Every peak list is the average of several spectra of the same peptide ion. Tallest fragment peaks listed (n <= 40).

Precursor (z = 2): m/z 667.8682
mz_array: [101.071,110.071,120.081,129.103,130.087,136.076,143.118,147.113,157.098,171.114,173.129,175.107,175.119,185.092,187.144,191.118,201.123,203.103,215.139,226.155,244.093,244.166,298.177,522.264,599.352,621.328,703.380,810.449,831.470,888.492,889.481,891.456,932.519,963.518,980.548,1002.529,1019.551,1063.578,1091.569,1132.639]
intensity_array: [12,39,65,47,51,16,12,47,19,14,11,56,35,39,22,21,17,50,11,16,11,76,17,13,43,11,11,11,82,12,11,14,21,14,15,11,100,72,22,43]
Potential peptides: {"TTLSTPLVAGQPK, carrying a sodium ion in place of a proton (+21.982 Da) at an undetermined site": "99%"}
Protein: Flagellar protein FliL (fliL, P0ABX8); Position in protein: 128-140; Taxon: Escherichia coli
Marked peaks:
y(5)+ 522.264
y(6)+ 621.328
y(8)+ 831.470
y(9)+ 932.519
y(10)+ 1019.551
y(11)+ 1132.639
b(2)+ 203.103
y(10)-NH3+ 1002.529
b(2)-H2O+ 185.092
b(3)-H2O+ 298.177
a(2)+ 175.107
Imm-Q 101.071

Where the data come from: The sample is from Escherichia coli. The experiment used HCD for fragmentation.